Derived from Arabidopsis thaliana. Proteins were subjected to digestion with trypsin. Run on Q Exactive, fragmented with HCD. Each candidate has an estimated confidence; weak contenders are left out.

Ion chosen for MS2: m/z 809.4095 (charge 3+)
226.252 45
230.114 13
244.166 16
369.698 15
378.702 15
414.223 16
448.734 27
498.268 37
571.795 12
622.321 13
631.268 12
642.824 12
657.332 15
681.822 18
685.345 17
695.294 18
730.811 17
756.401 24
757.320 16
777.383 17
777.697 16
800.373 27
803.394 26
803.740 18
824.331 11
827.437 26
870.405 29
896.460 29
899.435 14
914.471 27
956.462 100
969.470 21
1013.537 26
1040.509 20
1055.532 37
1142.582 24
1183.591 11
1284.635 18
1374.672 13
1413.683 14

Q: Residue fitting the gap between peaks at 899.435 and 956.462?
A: Observed difference: 57.027. Matching residue: glycine (G). Residue mass: 57.021.

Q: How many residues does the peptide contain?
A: Length: 24 residues.

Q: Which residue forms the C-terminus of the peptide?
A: Lysine [K].

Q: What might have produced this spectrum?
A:
#1 RGGADVTVASVETQVGVDAC[+57.0215]HGIK (prob. 0.99)

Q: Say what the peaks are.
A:
230.11: int TQ
369.70: b8-H2O++
378.70: b8++
414.22: b9++
448.73: b10-H2O++
498.27: b11-H2O++
571.80: b12++
622.32: b13++
642.82: y12++
657.33: b7+
685.35: y6+
756.40: b8+
800.37: y7+
803.74: prec-NH3+++
827.44: b9+
896.46: b10-H2O+
899.44: y8+
914.47: b10+
956.46: y9+
1013.54: b11+
1055.53: y10+
1142.58: b12+
1183.59: y11+
1284.64: y12+
1413.68: y13+

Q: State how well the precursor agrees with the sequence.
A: +1.9 ppm, based on a calculated m/z of 809.4079.